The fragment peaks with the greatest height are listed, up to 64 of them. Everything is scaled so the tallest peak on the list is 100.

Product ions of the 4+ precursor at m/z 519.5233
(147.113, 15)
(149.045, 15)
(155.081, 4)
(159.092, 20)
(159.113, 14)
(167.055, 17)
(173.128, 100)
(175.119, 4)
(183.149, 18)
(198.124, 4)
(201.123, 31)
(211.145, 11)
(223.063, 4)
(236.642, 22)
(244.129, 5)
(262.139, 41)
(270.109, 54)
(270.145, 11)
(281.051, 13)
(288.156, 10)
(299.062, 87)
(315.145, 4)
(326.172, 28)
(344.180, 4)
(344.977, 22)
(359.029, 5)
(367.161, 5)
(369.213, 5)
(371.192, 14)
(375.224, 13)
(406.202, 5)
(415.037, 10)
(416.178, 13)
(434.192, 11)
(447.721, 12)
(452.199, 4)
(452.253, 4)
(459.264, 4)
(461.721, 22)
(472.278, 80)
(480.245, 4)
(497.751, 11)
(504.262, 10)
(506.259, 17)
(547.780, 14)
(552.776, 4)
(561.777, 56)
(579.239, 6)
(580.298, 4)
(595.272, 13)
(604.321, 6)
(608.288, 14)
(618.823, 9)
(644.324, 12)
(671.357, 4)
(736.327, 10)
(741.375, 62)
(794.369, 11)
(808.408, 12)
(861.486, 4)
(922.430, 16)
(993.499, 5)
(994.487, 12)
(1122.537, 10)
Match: SLSVFHHWQIVPGDPLDK
Match confidence: near certain, 99%
Elemental formula: C97H143N25O26
Explained intensity: 63%
Bond coverage: 12 of 17
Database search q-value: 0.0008
Neutral mass: 2074.064 Da
Order not shown by the fragments: S1-L2, V4-H6, I10-V11, G13-D14
Marked peaks:
y1 +K 147.11
y2 +D 262.14
y3 +L 375.22
y4 +P 472.28
y4^2+ 236.64
y6 +GD 644.32
y7 +P 741.38
y7^2+ 371.19
b2 +SL 201.12
b3 +S 288.16
b6 +VFH 671.36
b7 +H 808.41
b7^3+ 270.15
b8 +W 994.49
b8^2+ 497.75
b9 +Q 1122.54
b9^2+ 561.78
y2-18 244.13
b4-18 369.21
b9-18^2+ 552.78
a2 173.13
PG internal 155.08
PL-28 internal 183.15
PL internal 211.15
PGD internal 270.11
WQ internal 315.15
DPL internal 326.17
PGDP internal 367.16
PGDPL internal 480.25
PGDPLD internal 595.27
immonium W 159.09

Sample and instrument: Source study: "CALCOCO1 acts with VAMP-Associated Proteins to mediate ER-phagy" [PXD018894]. Organism(s): Homo sapiens. Recorded for this sample: strain: Flp-In T-REx HEK293; material: cell lysate; genotype: stable expression of EGFP-CALCOCO1; treatment: bait: EGFP-CALCOCO1; extract: GFP immunoprecipitate. Protease used: trypsin. Peptides were fragmented with HCD and the spectra were recorded on Q Exactive.